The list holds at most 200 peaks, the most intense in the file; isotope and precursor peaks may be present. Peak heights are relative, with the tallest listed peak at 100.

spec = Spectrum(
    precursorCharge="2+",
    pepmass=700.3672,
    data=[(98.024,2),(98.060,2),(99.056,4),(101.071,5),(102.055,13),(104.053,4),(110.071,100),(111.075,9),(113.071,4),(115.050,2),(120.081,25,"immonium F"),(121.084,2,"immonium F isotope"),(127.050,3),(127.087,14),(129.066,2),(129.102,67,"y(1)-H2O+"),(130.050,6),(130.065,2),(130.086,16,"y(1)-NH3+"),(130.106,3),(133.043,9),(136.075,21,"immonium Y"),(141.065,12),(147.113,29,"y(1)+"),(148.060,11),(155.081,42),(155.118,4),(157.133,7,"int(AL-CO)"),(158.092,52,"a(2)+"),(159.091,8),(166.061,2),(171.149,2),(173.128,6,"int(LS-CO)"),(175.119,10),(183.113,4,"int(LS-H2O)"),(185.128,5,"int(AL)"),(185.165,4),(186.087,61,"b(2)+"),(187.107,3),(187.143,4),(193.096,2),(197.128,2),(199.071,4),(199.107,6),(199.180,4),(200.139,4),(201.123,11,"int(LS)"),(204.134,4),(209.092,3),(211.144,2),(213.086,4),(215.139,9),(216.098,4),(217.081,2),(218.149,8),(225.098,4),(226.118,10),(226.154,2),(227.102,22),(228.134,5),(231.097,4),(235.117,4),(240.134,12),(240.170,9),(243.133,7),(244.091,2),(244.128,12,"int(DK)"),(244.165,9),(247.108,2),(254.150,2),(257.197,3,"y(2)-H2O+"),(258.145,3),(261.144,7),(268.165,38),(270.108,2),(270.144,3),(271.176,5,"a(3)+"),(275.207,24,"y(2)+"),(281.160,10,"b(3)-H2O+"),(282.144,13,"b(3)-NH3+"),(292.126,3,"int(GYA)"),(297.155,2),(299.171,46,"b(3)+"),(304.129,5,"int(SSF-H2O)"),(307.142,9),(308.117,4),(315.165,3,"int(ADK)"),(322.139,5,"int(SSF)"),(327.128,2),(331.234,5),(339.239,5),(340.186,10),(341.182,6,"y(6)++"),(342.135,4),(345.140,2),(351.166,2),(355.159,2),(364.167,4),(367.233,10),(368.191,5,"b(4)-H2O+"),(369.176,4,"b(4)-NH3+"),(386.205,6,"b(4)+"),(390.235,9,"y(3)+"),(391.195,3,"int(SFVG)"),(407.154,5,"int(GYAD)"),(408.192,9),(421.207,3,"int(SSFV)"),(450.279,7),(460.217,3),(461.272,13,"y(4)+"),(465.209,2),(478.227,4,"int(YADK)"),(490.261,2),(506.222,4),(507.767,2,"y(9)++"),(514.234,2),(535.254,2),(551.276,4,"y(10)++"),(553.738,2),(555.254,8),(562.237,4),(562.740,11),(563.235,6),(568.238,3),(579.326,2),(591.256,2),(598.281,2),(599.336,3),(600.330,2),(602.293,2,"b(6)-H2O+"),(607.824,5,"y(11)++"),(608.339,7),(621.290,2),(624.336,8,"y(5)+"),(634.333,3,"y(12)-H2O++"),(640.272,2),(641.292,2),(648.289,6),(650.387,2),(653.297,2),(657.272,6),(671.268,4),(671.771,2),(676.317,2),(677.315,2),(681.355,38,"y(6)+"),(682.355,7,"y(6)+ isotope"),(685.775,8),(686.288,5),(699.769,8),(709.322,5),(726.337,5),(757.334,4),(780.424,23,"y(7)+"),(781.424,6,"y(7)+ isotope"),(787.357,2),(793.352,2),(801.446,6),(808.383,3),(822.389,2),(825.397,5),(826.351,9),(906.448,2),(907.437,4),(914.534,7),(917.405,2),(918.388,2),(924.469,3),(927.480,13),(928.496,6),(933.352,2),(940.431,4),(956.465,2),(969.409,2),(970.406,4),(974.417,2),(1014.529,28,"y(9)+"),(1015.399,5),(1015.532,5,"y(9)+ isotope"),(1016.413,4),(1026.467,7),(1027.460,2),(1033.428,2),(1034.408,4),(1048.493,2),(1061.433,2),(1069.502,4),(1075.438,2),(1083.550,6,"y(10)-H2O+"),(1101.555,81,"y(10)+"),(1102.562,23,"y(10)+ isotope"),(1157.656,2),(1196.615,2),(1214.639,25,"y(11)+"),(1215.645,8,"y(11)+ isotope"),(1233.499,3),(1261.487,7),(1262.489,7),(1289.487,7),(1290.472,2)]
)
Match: NALSSFVGYADKK
Posterior probability: 0.99
PTMs: none | Molecular formula: C63H98N16O20 | Theoretical neutral mass: 1398.7143 Da | Bonds covered: 10 of 12 | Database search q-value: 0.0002 | Precursor neutral mass: 1398.720 Da

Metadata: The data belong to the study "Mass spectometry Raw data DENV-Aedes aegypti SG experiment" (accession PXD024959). The study covers Aedes aegypti and Dengue virus. Digestion enzyme: trypsin.